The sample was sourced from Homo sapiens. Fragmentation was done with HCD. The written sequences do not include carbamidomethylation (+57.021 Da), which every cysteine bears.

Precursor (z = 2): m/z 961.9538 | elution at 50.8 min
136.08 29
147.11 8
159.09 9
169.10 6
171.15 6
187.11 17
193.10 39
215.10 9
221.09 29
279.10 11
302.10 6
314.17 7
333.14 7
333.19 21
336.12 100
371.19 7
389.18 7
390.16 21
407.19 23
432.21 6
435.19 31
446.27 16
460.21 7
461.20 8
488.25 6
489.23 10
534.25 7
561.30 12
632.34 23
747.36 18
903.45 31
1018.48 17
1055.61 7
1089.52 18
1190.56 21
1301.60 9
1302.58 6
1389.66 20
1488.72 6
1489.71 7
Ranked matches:
* GYDVVAQTADGVDADLWK | almost certain, 99%
Modifications: none | Elemental formula: C85H127N21O30 | Theoretical neutral mass: 1921.9058 Da | Backbone bonds with an ion: 14 of 17 | Taxon: Homo sapiens | Neutral mass: 1921.893 Da
Annotation: 136.08 -> imm Y; 147.11 -> y1; 159.09 -> imm W; 187.11 -> int(DV-CO); 193.10 -> a2; 215.10 -> int(DV); 221.09 -> b2; 279.10 -> int(YD); 302.10 -> int(DAD); 314.17 -> int(DVV); 333.19 -> y2; 336.12 -> b3; 407.19 -> a4; 435.19 -> b4; 446.27 -> y3; 534.25 -> b5; 561.30 -> y4; 632.34 -> y5; 747.36 -> y6; 903.45 -> y8; 1018.48 -> y9; 1089.52 -> y10; 1190.56 -> y11; 1301.60 -> y12-NH3; 1389.66 -> y13; 1488.72 -> y14; 1489.71 -> y14 13C